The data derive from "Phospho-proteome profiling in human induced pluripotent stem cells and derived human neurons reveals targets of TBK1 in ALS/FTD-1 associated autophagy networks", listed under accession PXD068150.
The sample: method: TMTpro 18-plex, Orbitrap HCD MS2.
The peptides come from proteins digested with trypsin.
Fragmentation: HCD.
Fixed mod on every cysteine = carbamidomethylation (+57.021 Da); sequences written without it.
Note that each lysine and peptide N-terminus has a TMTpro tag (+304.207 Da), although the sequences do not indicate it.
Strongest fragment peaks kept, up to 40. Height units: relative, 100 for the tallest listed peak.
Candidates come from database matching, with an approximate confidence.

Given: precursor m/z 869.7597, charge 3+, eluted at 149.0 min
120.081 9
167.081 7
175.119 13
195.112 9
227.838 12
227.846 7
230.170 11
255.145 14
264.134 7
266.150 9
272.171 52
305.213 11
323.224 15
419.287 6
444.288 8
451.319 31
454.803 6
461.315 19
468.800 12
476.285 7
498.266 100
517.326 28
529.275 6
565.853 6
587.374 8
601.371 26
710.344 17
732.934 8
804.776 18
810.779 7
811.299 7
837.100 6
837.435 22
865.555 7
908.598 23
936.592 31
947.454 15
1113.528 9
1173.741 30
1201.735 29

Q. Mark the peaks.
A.
175.12	y1+
195.11	internal PP
255.15	y2-NH3+
266.15	internal APP
272.17	y2+
305.21	cleaved tag
461.32	b1+
468.80	b6++
476.29	internal PPPLA
498.27	y4+
517.33	b7++
565.85	b8++
601.37	b9++
710.34	y6+
732.93	b12-H3PO4++
837.10	prec-H3PO4+++
865.56	b5+
908.60	a6+
936.59	b6+
947.45	y9-H3PO4+
1173.74	a9+
1201.74	b9+

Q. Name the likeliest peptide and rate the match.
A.
  RPPPLAPPAPPS[+79.9663]PAS[+79.9663]PDPEPR [very high]

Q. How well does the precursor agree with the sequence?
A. The m/z calculates to 869.7613, so the error is -1.8 ppm.